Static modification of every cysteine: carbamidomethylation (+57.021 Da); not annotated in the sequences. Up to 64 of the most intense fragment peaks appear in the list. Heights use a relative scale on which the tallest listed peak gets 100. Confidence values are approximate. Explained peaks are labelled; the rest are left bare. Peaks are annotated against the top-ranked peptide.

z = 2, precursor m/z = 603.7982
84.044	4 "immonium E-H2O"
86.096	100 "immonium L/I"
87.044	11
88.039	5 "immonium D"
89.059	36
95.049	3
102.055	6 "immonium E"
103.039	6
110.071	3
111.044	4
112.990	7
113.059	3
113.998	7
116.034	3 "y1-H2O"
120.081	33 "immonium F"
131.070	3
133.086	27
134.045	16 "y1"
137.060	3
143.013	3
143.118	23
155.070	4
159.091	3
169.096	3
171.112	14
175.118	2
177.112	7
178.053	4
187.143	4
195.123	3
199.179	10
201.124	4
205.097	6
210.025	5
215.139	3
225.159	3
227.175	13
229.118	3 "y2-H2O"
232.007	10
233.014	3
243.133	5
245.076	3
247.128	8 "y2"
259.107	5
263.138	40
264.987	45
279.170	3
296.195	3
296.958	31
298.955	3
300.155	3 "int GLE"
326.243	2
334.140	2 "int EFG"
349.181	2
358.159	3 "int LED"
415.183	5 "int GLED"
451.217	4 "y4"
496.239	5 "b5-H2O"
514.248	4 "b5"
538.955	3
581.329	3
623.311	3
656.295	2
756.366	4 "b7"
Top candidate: VGLEDIEFGLD
Certainty: fairly confident, 90%
Chemical formula: C54H83N11O20; Theoretical neutral mass: 1205.5816 Da; Explained intensity: 34%; Backbone bonds with an ion: 4 of 10; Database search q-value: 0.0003; Organism: Mus musculus; Measured neutral mass: 1205.582 Da; Order not fixed by the main ion series: V1-D5, I6-E7, F8-G9

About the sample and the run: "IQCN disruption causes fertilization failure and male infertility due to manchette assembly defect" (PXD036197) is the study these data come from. The sample was taken from Mus musculus. Recorded for this sample: strain: C57BL/6J; material: testis; time: 8 weeks of age; extract: calmodulin immunoprecipitation eluate. Cleaved with trypsin. What were the spectra measured on? Q Exactive HF. Peaks come from MaxQuant's processed lists, in which most multiply charged fragments are given as 1+.